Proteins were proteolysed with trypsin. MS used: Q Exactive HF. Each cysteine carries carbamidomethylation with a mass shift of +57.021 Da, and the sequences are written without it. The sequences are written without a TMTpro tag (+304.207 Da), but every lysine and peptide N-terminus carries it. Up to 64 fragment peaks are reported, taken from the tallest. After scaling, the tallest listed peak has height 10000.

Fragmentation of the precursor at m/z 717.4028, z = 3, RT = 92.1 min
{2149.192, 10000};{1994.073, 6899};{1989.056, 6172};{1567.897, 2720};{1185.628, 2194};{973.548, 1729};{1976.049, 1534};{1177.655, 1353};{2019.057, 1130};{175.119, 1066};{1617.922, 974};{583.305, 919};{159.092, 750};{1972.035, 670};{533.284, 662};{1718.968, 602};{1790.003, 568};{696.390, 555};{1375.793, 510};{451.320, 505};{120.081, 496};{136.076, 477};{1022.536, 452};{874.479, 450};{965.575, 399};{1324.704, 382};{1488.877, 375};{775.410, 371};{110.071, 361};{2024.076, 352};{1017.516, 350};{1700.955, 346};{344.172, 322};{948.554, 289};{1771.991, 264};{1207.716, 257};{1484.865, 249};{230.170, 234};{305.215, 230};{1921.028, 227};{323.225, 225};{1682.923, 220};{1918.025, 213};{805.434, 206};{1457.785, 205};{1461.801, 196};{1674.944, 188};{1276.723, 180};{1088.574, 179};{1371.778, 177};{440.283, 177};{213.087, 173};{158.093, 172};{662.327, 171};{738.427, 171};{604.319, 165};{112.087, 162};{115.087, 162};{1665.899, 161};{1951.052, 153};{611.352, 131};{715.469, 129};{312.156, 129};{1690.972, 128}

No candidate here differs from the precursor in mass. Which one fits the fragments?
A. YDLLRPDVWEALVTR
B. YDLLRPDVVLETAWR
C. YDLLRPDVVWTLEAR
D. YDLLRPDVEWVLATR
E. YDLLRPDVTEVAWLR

B.

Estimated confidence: confident, 99%
Fragment ions: y_13 1567.897, y_10 1185.628, y_8 973.548, b_7 1177.655, y_1 175.119, b_11 1617.922, b_2 583.305, imm. W 159.092, y_4 533.284, b_12 1718.968, b_13 1790.003, b_3 696.390, b_9 1375.793, imm. Y 136.076, y_7 874.479, b_5 965.575, y_11-NH3 1324.704, b_10 1488.877, y_6 775.410, b_12-H2O 1700.955, y_2-NH3 344.172, b_5-NH3 948.554, b_13-H2O 1771.991, intact tag 305.215, y_14 1682.923, b_8 1276.723, y_9 1088.574, a_1 440.283, int PD 213.087, y_1-NH3 158.093, y_5 662.327, imm. R-NH3 112.087, y_14-NH3 1665.899, int PDV 312.156, a_12 1690.972